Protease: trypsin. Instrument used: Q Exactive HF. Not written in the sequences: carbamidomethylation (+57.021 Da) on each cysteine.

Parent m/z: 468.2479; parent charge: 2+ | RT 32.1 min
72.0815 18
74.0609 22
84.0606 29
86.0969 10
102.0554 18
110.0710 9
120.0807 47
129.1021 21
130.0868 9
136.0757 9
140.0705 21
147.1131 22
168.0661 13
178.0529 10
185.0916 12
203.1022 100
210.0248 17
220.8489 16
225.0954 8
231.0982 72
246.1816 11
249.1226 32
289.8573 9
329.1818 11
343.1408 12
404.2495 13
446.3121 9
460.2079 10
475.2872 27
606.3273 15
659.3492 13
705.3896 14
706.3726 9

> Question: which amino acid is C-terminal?
K, that is, lysine.

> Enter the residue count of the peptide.
Length: 9 residues.

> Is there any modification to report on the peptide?
No modifications to list.

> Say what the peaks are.
y1 +K (147.1131), y2 +V (246.1816), y4 +SA (404.2495), y5 +A (475.2872), y6 +M (606.3273), y7 +V (705.3896), b2 +TE (231.0982), y1-H2O (129.1021), y1-NH3 (130.0868), a1 (74.0609), a2 (203.1022), int. ASAV (329.1818), immonium V (72.0815), immonium E (102.0554)

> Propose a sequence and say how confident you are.
#1 TEVMASAVK, 0.99

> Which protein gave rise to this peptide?
Pyruvate kinase (pyk, A0A0H2UPJ3), residues 384 to 392.

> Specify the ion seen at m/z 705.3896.
m/z 705.3896 is y7: the last 7 residues (VMASAVK), charge 1+.

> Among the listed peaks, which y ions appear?
y1, y2, y4, y5, y6 and y7.

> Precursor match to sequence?
Referenced to the computed m/z of 468.2470, the error is +2.0 ppm.